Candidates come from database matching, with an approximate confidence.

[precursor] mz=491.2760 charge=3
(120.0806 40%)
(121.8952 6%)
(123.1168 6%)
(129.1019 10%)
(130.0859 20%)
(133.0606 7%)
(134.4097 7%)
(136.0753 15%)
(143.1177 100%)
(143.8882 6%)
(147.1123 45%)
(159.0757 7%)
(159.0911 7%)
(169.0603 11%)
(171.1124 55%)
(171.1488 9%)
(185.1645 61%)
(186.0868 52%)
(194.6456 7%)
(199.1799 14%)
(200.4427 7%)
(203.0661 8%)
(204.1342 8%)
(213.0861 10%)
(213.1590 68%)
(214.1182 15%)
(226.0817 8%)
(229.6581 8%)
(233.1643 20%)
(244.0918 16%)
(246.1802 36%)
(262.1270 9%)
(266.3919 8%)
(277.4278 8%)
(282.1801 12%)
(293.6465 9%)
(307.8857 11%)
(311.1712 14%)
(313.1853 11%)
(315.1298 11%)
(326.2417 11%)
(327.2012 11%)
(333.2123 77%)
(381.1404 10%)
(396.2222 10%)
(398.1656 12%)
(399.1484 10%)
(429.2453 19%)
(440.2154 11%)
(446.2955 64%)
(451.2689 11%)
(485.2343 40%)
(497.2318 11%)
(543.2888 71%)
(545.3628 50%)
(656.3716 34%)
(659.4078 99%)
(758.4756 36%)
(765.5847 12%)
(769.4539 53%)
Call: AVANETQVNVISVK - 99%
Modified residues: none; Formula: C63H110N18O22; Calculated mass: 1470.8042 Da; Intensity explained: 53%; Source protein: AAA family ATPase (THSYN_11765, A0A2K8U7N7); Taxon: Candidatus Thiodictyon; Order taken from the database: A1-V2, A3-E5, T6-Q7
Marked peaks:
y1-H2O	129.1019
y1-NH3	130.0859
a2	143.1177
y1	147.1123
b2	171.1124
int(AN)	186.0868
int(VN)	214.1182
int(NE-H2O)	226.0817
int(NE)	244.0918
y2	246.1802
int(VNV)	313.1853
int(ANE)	315.1298
int(NVI)	327.2012
y3	333.2123
y4	446.2955
b5	485.2343
y5	545.3628
y6	659.4078
y7	758.4756
Another precursor seems to contribute: VILLGGPGAGK, charge 2, m/z 491.31; its peaks: y2 204.1342, b2 213.1590, b3 326.2417, y5 429.2453, y7 543.2888, y8 656.3716, y9 769.4539

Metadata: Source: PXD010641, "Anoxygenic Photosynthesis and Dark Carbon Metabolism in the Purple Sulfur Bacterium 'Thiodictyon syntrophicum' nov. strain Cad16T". The sample was sourced from Candidatus Thiodictyon syntrophicum str. Cad16. Sample details: strain: Cad16T; genome: GCA_002813775.1; material: cells from in situ dialysis bag culture; medium: autotrophic Pfennig's medium II; setting: Lake Cadagno chemocline, in situ. Digestion of the proteins employed trypsin. MS/MS on Q Exactive, fragmentation by HCD.